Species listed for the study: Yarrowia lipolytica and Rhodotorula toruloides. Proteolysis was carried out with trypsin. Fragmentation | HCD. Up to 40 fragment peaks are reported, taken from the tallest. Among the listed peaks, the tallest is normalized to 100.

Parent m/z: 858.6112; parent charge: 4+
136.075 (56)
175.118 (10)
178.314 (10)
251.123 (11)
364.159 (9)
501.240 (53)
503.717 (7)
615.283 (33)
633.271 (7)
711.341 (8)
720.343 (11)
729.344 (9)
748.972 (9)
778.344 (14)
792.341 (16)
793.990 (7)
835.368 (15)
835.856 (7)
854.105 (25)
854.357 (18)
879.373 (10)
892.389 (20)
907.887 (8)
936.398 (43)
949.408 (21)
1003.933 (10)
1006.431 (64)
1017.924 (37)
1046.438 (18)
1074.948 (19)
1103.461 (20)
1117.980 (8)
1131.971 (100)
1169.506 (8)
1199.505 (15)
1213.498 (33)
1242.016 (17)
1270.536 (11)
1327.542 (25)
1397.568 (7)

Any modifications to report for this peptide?
The answer is no.

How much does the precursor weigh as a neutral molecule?
That works out to 3430.416 Da: (m/z − 1.00728) × 4.

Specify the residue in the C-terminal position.
R, that is, arginine.

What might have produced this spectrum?
1. GTSDRDRGEGSFGGGFSSGGYGGGGYGGGGYNPNDR: 99%

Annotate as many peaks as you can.
136.08 immonium Y
175.12 y(1)
251.12 y(4)++
501.24 y(4)
503.72 y(10)++
615.28 y(5)
633.27 b(12)++
778.34 y(6)
792.34 b(16)++
835.37 y(7)
835.86 b(17)++
854.11 p-H2O++++
854.36 p-NH3++++
879.37 b(18)++
892.39 y(8)
907.89 b(19)++
936.40 b(20)++
949.41 y(9)
1006.43 y(10)
1017.92 b(21)++
1046.44 b(22)++
1074.95 b(23)++
1103.46 b(24)++
1131.97 b(25)++
1169.51 y(11)
1213.50 b(26)++
1242.02 b(27)++
1270.54 b(28)++
1327.54 b(30)++
1397.57 y(15)

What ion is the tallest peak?
m/z 1131.971 is due to b(25)++, that is, the first 25 residues (GTSDRDRGEGSFGGGFSSGGYGGGG), charge 2+.